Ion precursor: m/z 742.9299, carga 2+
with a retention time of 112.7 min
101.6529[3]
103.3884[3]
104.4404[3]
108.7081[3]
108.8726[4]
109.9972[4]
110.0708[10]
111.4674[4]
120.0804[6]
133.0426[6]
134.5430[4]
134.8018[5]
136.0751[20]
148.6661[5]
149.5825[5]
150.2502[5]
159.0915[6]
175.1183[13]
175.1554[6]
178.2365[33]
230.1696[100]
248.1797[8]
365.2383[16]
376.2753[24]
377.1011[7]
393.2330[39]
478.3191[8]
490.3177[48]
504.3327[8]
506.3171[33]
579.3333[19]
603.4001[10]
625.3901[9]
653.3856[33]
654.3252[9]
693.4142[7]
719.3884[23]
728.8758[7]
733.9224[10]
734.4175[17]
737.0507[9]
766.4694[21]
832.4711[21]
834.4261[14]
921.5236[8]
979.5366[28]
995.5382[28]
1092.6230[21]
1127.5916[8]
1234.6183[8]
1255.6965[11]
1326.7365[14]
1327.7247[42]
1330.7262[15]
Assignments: 230.1696: tag ion; 490.3177: y2; 393.2330: b1; 506.3171: b2; 653.3856: b3; 979.5366: y6; 995.5382: b6; 376.2753: y1; 719.3884: y4; 766.4694: b4; 1092.6230: y7; 832.4711: y5; 136.0751: imm. Y; 734.4175: p-NH3(2+); 365.2383: a1; 733.9224: p-H2O(2+); 625.3901: a3; 478.3191: a2; 120.0804: imm. F
Leading candidate: [TMT6plex]-YLFLNDNK[TMT6plex] (confidence 99%)
Elemental formula: C64[13C]8H111N13[15N]2O18 | Precursor mass error: +0.8 ppm | Bonds covered: 6 of 7 | Source protein: LRRCT domain-containing protein (LRG1, A0ABI8ARC5) | Measured neutral mass: 1483.845 Da | Order taken from the database: N5-D6

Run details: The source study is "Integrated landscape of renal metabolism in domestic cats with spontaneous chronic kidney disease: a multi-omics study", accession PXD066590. Sample from Felis catus. Sample details: material: kidney medulla. The protease here was trypsin. Recorded on Orbitrap Fusion Lumos.